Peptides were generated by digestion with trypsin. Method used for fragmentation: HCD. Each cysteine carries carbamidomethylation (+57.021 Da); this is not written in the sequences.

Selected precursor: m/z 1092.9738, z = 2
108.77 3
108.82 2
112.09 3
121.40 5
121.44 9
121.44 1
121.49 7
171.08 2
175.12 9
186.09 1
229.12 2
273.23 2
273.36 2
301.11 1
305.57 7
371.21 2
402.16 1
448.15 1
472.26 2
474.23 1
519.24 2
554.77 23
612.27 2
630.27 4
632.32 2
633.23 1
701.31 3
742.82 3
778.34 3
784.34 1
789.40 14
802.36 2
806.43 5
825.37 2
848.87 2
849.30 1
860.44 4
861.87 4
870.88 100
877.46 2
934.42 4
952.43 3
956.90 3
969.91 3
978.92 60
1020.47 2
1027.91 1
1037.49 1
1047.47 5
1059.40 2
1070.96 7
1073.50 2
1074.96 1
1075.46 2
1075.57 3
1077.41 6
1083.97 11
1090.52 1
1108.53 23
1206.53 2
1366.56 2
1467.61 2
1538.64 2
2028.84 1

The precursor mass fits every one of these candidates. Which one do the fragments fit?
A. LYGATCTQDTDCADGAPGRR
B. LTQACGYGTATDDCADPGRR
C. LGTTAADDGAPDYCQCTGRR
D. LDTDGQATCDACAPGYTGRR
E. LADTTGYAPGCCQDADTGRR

Which one? D, LDTDGQATCDACAPGYTGRR.

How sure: 0.99
Identified fragments: 870.88: y16++ | 978.92: y18++ | 1108.53: y10 | 554.77: y10++ | 789.40: y7-NH3 | 1083.97: precursor-H2O++ | 175.12: y1 | 1077.41: b10 | 806.43: y7 | 861.87: y16-H2O++ | 860.44: y8-NH3 | 630.27: b6 | 969.91: y18-H2O++ | 701.31: b7 | 778.34: y14++ | 112.09: immonium R-NH3 | 742.82: y13++ | 1020.47: y9-NH3 | 1467.61: y13-NH3 | 472.26: y4-NH3 | 1538.64: y14-NH3 | 1366.56: y12-NH3 | 1206.53: y11-NH3 | 1059.40: b10-H2O | 877.46: y8 | 229.12: b2 | 632.32: int. PGYTGR | 371.21: y3-NH3 | 802.36: b8 | 186.09: int. GQ | 784.34: b8-H2O | 1037.49: y9 | 1027.91: y19-NH3++ | 301.11: int. DGQ | 448.15: int. ATCD | 1090.52: y10-H2O | 402.16: int. TDGQ